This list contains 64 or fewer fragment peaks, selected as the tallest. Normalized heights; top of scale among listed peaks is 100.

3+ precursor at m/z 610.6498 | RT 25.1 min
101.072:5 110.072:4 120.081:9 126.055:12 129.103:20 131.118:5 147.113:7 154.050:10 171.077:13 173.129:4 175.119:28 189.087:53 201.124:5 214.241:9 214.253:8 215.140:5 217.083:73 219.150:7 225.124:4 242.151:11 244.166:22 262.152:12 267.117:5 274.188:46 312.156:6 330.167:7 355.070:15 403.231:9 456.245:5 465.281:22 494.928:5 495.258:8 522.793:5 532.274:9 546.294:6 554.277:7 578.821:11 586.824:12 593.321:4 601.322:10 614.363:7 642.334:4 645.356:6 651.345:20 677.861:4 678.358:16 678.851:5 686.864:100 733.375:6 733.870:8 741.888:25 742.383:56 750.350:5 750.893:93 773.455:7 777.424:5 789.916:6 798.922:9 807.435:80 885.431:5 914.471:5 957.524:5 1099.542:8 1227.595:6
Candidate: SEIQAEQDRKIEEVR, almost certain
Modifications: none
Chemical formula: C75H128N24O29
Monoisotopic mass: 1828.9279 Da
Precursor mass error: -0.2 ppm
Share of listed intensity explained: 69%
Bonds covered: 13 of 14
Protein: MICOS complex subunit MIC60 (IMMT, Q16891)
Organism: Homo sapiens
Observed mass: 1828.928 Da
Peak assignments:
  101.072 imm. Q
  175.119 y1
  189.087 a2
  217.083 b2
  242.151 internal IQ
  274.188 y2
  312.156 b3-18
  330.167 b3
  403.231 y3
  465.281 y7^2
  522.793 y8^2
  532.274 y4
  586.824 y9^2
  642.334 y10-18^2
  645.356 y5
  651.345 y10^2
  677.861 y11-18^2
  686.864 y11^2
  741.888 y12-18^2
  742.383 y12-17^2
  750.893 y12^2
  773.455 y6
  798.922 y13-17^2
  807.435 y13^2

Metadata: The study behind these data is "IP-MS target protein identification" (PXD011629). Enzymatic digestion was performed using trypsin. Precursors were fragmented using HCD.